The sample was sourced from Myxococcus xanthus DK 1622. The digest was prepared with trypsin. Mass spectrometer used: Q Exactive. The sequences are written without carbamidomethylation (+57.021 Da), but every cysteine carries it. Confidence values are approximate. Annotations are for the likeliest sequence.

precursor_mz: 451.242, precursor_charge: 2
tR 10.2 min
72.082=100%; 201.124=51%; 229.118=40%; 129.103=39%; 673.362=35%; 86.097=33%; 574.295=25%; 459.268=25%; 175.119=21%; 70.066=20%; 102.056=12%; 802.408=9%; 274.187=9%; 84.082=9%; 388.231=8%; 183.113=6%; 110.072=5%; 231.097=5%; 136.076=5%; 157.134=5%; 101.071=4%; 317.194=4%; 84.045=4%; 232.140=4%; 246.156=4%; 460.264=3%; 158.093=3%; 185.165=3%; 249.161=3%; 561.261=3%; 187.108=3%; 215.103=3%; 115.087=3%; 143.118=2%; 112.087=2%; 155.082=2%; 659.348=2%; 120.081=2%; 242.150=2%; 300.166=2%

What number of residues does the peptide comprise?
9 amino acid residues.

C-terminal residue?
That is arginine (R).

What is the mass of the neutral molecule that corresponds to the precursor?
Evaluating 2 × (m/z − 1.00728) gives 900.469 Da.

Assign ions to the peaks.
y1 +R at 175.119; y2 +A at 246.156; y3 +A at 317.194; y4 +A at 388.231; y5 +A at 459.268; y6 +D at 574.295; y7 +V at 673.362; y8 +E at 802.408; b2 +VE at 229.118; y1-17 at 158.093; y3-17 at 300.166; a2 at 201.124; internal-VD-28 at 187.108; internal-VD at 215.103; imm V at 72.082; imm E-18 at 84.045; imm E at 102.056; imm R-17 at 112.087

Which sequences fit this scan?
{"VEVDAAAAR": "99%"}

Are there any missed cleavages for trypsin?
No, none.

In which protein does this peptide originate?
Cell division protein FtsK (MXAN_5187, Q1D1Y3), residues 142 to 150.

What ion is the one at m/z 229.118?
The ion b2 gives the peak at m/z 229.118; it corresponds to the first 2 residues (VE), charge 1+.